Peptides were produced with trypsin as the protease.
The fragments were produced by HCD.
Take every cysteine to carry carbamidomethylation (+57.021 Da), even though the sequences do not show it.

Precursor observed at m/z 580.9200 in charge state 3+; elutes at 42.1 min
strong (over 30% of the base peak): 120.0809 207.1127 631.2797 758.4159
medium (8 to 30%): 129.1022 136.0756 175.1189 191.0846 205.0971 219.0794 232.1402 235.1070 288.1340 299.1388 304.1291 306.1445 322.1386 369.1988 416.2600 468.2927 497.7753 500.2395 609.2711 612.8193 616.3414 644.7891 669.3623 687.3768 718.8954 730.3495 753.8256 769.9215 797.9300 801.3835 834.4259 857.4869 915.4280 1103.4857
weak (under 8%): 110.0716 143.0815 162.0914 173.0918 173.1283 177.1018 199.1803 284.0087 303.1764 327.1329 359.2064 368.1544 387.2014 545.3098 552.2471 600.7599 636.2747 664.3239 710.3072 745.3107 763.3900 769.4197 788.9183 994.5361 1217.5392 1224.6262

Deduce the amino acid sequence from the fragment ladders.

The precursor ion at m/z 580.9200 carries charge 3+, so its neutral mass is 1739.738 Da.

From a start of water plus a proton (19.018), the y ions read from the C-terminal end:
y1 175.1189: +156.1011 = R
y2 232.1402: +57.0213 = G
y3 369.1988: +137.0586 = H
y4 500.2395: +131.0407 = M
y5 631.2797: +131.0402 = M
y6 730.3495: +99.0698 = V
y7 801.3835: +71.0340 = A
y8 915.4280: +114.0445 = N
y10 1103.4857: +188.0577 = possibly G + M
y11 1217.5392: +114.0535 = N
MH+ exceeds the last y ion by 523.21, corresponding to a gap (residues unknown)

b series read N-terminus first; origin at a proton (1.007):
b2 235.1070: +234.0997 = possibly A + Y, or F + S, or H + P
b3 322.1386: +87.0316 = S

Joining the ladders at b 322.1386 and y 1217.5392: 202.07 = possibly A + M, or D + S

From these steps alone: <gap 234.0997>S<gap 202.07>N<gap 188.0577>NAVMMHGR.

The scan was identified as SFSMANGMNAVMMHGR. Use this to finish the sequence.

234.0997: SF, 234.100 by calculation
202.07: MA, 202.078 by calculation
188.0577: GM, 188.062 by calculation
Whole peptide: calculated 1739.736 Da, measured 1739.738.

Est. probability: 99%
Peaks accounted for:
175.1189	y1
232.1402	y2
369.1988	y3
500.2395	y4
631.2797	y5
730.3495	y6
801.3835	y7
915.4280	y8
1103.4857	y10
552.2471	y10++
1217.5392	y11
609.2711	y11++
644.7891	y12++
710.3072	y13++
753.8256	y14++
235.1070	b2
322.1386	b3
600.7599	y11-NH3++
636.2747	y12-NH3++
745.3107	y14-NH3++
304.1291	b3-H2O
207.1127	a2
191.0846	internal SM-CO
219.0794	internal SM
110.0716	immonium H
120.0809	immonium F